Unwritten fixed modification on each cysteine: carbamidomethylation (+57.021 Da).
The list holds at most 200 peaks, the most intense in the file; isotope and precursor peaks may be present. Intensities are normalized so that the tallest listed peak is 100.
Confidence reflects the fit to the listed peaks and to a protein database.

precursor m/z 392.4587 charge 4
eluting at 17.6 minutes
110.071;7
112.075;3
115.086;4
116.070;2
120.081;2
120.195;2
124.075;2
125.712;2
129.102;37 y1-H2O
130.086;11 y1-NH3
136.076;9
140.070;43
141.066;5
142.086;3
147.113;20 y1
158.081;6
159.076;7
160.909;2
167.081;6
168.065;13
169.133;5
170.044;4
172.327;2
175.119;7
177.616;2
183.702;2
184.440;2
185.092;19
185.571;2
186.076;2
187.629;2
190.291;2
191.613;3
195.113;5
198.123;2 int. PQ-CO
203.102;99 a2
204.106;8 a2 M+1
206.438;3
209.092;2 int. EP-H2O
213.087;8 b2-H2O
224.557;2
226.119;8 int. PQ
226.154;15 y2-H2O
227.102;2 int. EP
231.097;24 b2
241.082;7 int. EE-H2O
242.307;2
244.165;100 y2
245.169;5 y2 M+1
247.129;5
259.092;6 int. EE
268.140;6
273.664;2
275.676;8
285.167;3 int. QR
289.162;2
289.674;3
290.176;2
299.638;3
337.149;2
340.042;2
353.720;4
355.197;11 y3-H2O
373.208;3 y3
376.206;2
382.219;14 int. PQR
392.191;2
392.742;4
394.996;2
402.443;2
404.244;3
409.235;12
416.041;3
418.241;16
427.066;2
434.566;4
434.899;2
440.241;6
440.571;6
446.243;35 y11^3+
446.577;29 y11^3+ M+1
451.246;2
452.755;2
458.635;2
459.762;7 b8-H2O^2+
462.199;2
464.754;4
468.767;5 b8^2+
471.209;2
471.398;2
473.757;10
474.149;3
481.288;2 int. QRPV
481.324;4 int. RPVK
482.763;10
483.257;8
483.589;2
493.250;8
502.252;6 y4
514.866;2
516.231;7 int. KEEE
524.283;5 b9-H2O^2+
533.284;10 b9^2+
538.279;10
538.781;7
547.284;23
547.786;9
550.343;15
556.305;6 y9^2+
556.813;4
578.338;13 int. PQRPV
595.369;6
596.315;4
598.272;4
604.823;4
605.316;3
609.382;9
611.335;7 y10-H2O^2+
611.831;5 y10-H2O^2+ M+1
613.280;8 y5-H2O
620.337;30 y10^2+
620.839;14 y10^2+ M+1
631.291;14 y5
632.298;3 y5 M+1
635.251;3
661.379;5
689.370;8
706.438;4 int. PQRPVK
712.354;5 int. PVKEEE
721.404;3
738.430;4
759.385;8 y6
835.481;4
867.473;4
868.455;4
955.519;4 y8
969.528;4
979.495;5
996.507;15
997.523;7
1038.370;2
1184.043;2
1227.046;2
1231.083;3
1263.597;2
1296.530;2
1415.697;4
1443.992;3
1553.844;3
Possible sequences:
- TEPQRPVKEEEPK [high, 99%]
Mods: none | Calculated monoisotopic mass: 1565.8049 Da | Error: +0.5 ppm | Cleavages seen: 10 of 12 | Neutral mass: 1565.806 Da | Residues whose order the peaks leave open: T1-E2, P6-V7

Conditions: The sample derives from Homo sapiens. Experimental condition: clinical group: histologically normal; time: adult; material: platelets; extract: SDS-PAGE gel protein fractionation; method: gel fractionation, LTQ Orbitrap Elite; fraction: 17. Proteins were cut into peptides with trypsin. Acquired with HCD fragmentation.